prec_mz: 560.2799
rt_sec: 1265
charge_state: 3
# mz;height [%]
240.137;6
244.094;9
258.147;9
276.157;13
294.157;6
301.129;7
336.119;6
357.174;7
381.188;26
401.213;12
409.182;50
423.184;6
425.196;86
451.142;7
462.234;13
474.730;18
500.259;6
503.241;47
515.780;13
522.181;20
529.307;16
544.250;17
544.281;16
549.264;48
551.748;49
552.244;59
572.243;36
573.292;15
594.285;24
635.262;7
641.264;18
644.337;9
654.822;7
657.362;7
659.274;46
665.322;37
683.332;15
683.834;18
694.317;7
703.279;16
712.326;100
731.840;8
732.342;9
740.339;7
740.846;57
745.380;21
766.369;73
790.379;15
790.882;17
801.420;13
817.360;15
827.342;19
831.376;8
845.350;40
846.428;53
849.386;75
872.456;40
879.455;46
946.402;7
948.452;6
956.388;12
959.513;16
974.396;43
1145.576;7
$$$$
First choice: VVN[Deamidated]GYDAITTDKPER
Probability correct: 0.99
Modifications: deamidation on N3
Formula: C72H115N19O27
Theoretical neutral mass: 1677.8210 Da
Mass error: -1.8 ppm
Explained intensity: 20%
Cleavages seen: 12 of 14
Order taken from the database: P13-R15
Ions assigned: y3 = 401.213, y4 = 529.307, y5 = 644.337, y6 = 745.380, y7 = 846.428, y8 = 959.513, y9^2 = 515.780, y10 = 1145.576, y10^2 = 573.292, y11^2 = 654.822, y12^2 = 683.332, y13^2 = 740.846, y14^2 = 790.379, y13-H2O^2 = 731.840, y12^2 isotope = 683.834, y13-H2O^2 isotope = 732.342, y14^2 isotope = 790.882

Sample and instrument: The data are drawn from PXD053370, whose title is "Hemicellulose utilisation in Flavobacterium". Origin (species): Flavobacterium sp. F52. Recorded for this sample: material: whole cells; medium: minimal A medium with glucose. The proteins underwent trypsin digestion. What were the spectra measured on? Orbitrap Fusion.